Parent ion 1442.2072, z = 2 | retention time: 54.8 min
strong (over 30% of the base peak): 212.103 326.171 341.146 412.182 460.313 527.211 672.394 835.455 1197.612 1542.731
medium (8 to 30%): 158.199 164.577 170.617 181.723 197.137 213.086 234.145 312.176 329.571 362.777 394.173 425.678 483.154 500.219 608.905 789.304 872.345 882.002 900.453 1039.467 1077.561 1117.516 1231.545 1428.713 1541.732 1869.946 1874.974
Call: LIPNEADFDTLIDYWNQYPDLLSK (90%)
PTMs: none | Precursor mass error: -0.6 ppm | Backbone bonds with an ion: 7 of 23 | Organism: Flavobacterium johnsoniae | Neutral mass: 2882.400 Da | Order not shown by the fragments: L1-F8, D9-I12, D13-W15, N16-Q17, P19-D20, S23-K24
Fragment matches: 672.39 is y6; 527.21 is int PNEAD; 341.15 is int PNE; 326.17 is int PDL; 1542.73 is y12 isotope; 460.31 is y4; 412.18 is int PNEA; 835.46 is y7; 1077.56 is y9; 1541.73 is y12; 900.45 is b8; 234.15 is y2

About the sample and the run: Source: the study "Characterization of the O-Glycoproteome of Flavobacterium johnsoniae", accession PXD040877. Species of origin: Flavobacterium johnsoniae UW101. Sample conditions: strain: UW101; extract: SDS-PAGE gel bands, trypsin digest. Proteins were cut into peptides with trypsin. Which instrument? Orbitrap Fusion Lumos.